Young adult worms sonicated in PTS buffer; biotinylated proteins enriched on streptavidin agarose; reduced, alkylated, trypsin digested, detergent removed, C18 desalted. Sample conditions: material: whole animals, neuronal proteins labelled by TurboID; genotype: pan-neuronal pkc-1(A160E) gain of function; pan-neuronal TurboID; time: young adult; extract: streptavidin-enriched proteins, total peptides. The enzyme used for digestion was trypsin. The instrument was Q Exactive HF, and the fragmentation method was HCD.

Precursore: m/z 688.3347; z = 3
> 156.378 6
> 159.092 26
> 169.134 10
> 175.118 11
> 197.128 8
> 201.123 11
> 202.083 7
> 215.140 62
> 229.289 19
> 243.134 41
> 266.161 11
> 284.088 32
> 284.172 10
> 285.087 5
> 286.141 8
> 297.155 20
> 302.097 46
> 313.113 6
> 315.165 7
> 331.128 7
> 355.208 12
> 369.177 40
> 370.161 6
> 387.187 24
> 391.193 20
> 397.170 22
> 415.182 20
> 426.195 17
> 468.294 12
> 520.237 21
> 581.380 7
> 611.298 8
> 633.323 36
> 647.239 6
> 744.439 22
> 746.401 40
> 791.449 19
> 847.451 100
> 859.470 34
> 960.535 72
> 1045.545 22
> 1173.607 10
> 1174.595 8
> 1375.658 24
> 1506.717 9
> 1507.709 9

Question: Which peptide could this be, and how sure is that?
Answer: {"LENSIMSDGAWDYLLAHK": "99%"}

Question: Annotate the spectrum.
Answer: 159.092: imm W, 215.140: a2, 243.134: b2, 266.161: y2-H2O, 284.172: y2, 297.155: internal NSI-H2O, 313.113: internal ENS-H2O, 315.165: internal NSI, 331.128: internal ENS, 355.208: y3, 426.195: b4-H2O, 468.294: y4, 581.380: y5, 744.439: y6, 859.470: y7, 1045.545: y8, 1173.607: y10, 1375.658: y12, 1506.717: y13, 1507.709: y13 M+1
Another precursor seems to contribute: EGDILTLLESER, charge 2, m/z 687.86; its peaks: 175.118: y1, 302.097: b3, 391.193: y3, 415.182: b4, 520.237: y4, 633.323: y5, 746.401: y6, 847.451: y7, 960.535: y8